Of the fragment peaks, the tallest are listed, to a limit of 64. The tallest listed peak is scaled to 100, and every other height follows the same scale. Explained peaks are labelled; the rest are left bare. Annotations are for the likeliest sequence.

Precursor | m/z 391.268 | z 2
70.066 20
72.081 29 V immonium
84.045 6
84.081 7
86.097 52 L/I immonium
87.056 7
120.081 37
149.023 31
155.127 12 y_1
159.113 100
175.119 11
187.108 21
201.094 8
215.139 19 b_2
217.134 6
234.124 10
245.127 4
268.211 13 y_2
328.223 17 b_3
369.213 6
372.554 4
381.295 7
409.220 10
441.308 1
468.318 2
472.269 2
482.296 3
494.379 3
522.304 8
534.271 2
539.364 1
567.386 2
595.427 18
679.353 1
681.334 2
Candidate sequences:
  TLLSVLK[Label:13C(6)15N(2)], 95%
Chemical formula: C30[13C]6H68N6[15N]2O10
Calculated mass: 780.5200 Da
Explained intensity: 29%
Order taken from the database: T1-L2, S4-V5

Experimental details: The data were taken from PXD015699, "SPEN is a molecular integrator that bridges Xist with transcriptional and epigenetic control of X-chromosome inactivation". Source species: Mus musculus. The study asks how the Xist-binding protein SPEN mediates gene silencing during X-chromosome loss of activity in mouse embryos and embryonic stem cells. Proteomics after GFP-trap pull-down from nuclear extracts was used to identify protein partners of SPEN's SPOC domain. Conditions of this sample: material: nuclear extract; extract: GFP-trap immunoprecipitate. The proteins had been digested by trypsin. These are HCD spectra acquired on Q Exactive HF-X.